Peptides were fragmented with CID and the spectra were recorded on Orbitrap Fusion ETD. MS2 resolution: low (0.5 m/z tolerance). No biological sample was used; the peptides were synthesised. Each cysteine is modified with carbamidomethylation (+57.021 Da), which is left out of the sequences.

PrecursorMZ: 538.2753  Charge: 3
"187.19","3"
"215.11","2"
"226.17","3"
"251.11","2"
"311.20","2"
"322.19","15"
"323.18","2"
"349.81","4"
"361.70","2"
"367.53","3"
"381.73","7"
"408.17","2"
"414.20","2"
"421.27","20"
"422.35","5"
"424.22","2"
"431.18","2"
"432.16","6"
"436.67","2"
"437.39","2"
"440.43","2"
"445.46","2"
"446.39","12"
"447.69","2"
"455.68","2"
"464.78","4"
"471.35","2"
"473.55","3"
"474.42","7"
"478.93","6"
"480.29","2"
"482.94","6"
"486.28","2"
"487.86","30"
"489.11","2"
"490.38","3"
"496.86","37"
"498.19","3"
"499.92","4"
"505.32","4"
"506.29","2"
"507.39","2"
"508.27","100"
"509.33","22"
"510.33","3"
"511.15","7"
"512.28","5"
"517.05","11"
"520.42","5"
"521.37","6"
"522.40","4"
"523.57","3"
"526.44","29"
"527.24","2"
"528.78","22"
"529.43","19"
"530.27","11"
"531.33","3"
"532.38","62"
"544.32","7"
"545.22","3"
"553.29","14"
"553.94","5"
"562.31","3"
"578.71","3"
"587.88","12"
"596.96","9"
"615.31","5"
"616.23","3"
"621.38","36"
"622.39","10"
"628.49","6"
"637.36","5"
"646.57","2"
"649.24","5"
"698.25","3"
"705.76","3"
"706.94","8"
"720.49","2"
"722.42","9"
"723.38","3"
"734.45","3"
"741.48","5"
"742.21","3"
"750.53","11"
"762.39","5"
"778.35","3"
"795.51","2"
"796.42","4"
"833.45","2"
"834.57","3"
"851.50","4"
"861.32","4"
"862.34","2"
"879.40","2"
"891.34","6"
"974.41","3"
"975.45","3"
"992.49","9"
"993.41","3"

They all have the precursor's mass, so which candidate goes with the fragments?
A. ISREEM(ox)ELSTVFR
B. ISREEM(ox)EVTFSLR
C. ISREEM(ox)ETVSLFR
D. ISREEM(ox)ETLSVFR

Choose D, ISREEM(ox)ETLSVFR.

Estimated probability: 0.99
Identified fragments: 508.27 -> y4+; 532.38 -> parent-H2O+++; 496.86 -> b8++; 621.38 -> y5+; 487.86 -> b8-H2O++; 509.33 -> y4+ 13C; 421.27 -> y3+; 322.19 -> y2+; 553.29 -> b9++; 446.39 -> b7++; 587.88 -> b10-H2O++; 750.53 -> y12++; 622.39 -> y5+ 13C; 596.96 -> b10++; 722.42 -> y6+; 992.49 -> b8+; 381.73 -> b6++; 891.34 -> b7+; 762.39 -> b6+; 615.31 -> b5+; 422.35 -> y3+ 13C; 851.50 -> y7+; 993.41 -> b8+ 13C; 723.38 -> y6+ 13C; 486.28 -> b4+